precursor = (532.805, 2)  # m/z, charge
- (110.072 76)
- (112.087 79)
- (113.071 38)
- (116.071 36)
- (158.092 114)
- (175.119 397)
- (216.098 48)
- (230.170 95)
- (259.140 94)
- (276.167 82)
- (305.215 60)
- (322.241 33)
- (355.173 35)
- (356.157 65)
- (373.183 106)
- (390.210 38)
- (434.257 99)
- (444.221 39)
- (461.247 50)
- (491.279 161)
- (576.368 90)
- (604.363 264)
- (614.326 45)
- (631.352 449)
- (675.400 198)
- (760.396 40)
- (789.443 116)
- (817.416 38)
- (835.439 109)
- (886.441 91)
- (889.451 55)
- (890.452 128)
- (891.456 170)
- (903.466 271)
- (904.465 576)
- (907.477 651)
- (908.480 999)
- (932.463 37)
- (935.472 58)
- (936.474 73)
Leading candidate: [TMTpro]-EGLANTR [0.99]
Elemental formula: C38[13C]7H78N12[15N]2O15 | Calculated mass: 1063.5947 Da | Intensity explained: 40% | Bonds covered: 6 of 6 | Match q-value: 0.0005 | Source protein: Hexokinase HKDC1 (HKDC1, Q2TB90) | Position in protein: 347-353 | Taxon: Homo sapiens | Observed mass: 1063.595 Da | Residues the ladder does not order: none
Ion assignments: 112.087 R-17 immonium | 158.092 y1-17 | 175.119 y1 | 259.140 y2-17 | 276.167 y2 | 305.215 tag ion | 373.183 y3-17 | 390.210 y3 | 434.257 b1 | 444.221 y4-17 | 461.247 y4 | 491.279 b2 | 576.368 a3 | 604.363 b3 | 614.326 y6-17 | 631.352 y6 | 675.400 b4 | 789.443 b5

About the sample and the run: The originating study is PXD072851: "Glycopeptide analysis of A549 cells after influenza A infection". Recorded for this sample: organism: Homo sapiens; influenza A virus; strain: A549; material: cells; fraction: F14. The digest was prepared with trypsin. Fragmented by HCD.